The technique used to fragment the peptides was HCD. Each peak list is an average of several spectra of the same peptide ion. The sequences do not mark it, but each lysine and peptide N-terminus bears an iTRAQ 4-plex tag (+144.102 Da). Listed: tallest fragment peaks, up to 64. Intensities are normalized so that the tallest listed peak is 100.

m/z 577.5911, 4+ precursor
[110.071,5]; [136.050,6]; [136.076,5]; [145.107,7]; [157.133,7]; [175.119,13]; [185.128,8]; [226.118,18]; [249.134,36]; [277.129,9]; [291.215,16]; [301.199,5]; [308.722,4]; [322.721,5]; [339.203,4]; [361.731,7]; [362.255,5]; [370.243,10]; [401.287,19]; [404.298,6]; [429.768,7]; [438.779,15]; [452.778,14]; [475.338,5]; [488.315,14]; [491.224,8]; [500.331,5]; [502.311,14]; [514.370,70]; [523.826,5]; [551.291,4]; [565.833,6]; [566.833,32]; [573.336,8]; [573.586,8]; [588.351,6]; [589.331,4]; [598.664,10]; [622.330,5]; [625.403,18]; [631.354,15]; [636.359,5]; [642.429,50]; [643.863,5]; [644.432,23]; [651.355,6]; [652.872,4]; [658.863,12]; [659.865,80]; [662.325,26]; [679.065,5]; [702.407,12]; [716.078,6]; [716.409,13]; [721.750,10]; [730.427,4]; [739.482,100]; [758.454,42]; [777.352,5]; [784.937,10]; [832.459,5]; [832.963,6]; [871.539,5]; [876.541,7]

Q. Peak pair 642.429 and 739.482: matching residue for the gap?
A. Gap 97.053: proline (P), residue mass 97.053.

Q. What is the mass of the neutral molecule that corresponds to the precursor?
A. 2306.335 Da = 4 × (m/z − 1.00728).

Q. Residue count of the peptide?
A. The peptide has 17 residues.

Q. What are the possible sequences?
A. QVKPYVEEGLHPQIIIR
Confidence in the match: 99%
Other candidates: none in contention

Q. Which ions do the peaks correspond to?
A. Imm-H (110.071), Imm-Y (136.076), whole tag (145.107), y_1 (175.119), int PQ (226.118), b_3++ (322.721), int PQI (339.203), y_6-NH3++ (361.731), y_6++ (370.243), y_3 (401.287), b_5++ (452.778), b_6++ (502.311), y_4 (514.370), y_9++ (523.826), b_7++ (566.833), p-NH3++++ (573.336), p-NH3++++ M+1 (573.586), y_10++ (588.351), b_13+++ (598.664), y_5-NH3 (625.403), b_8++ (631.354), b_14+++ (636.359), y_5 (642.429), y_11-H2O++ (643.863), b_3 (644.432), b_9-NH3++ (651.355), y_11++ (652.872), b_9++ (659.865), y_16+++ (679.065), y_12++ (702.407), b_10++ (716.409), y_6 (739.482), b_11++ (784.937), y_14++ (832.459), y_14++ M+1 (832.963), y_7 (876.541)